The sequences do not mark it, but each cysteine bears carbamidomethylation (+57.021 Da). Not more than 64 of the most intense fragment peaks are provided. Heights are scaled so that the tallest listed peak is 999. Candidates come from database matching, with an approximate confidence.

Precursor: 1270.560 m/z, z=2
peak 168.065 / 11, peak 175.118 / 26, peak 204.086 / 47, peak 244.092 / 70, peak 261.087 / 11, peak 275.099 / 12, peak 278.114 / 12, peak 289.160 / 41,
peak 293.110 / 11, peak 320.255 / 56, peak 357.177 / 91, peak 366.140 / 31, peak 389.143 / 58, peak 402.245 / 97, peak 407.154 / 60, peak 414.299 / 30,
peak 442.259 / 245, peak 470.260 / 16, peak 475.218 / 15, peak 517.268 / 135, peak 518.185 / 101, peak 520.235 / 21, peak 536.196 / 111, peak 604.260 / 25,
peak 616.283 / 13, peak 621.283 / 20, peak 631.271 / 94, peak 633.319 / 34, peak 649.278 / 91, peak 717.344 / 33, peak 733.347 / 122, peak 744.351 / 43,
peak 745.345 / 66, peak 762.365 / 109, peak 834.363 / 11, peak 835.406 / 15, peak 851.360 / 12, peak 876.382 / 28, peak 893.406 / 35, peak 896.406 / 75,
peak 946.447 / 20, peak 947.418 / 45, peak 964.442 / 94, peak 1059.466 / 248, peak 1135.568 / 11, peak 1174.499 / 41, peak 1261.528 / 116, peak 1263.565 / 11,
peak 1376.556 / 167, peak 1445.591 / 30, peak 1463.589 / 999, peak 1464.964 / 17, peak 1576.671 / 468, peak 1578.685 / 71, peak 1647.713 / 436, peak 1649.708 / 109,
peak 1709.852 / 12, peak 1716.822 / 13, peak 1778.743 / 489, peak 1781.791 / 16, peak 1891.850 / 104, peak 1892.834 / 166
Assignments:
175.118  y1 +R
289.160  y2 +N
402.245  y3 +I
517.268  y4 +D
733.347  y6 +TD
896.406  y7 +Y
1059.466  y8 +Y
1174.499  y9 +D
1261.528  y10 +S
631.271  y10²⁺
1376.556  y11 +D
1463.589  y12 +S
1576.671  y13 +I
1647.713  y14 +A
1778.743  y15 +M
1891.850  y16 +L
293.110  b2 +EY
407.154  b3 +N
536.196  b4 +E
649.278  b5 +L
762.365  b6 +L
893.406  b7 +M
964.442  b8 +A
1445.591  y12-H2O
275.099  b2-H2O
389.143  b3-H2O
518.185  b4-H2O
744.351  b6-H2O
745.345  b6-NH3
876.382  b7-NH3
947.418  b8-NH3
621.283  a5
244.092  internal NE
278.114  internal YN
357.177  internal NEL
470.260  internal NELL
520.235  internal YNEL
Possible identities: {"EYNELLMAISDSDYYTDDINR": "confident"}
Intensity explained: 82%
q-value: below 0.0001
Protein match: Exostosin-2 (EXT2, Q93063)
Residues: 129-149
Neutral mass: 2539.105 Da

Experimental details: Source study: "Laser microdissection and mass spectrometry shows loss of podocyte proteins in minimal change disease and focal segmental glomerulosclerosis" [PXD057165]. The sample derives from Homo sapiens. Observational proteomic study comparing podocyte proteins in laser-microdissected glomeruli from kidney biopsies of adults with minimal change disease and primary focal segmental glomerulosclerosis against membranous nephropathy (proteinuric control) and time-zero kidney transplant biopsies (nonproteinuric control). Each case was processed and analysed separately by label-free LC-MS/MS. Sample conditions: material: kidney glomeruli (laser-microdissected, FFPE biopsy); clinical group: membranous nephropathy. Enzymatic digestion was performed using trypsin. Acquisition was done on Q Exactive.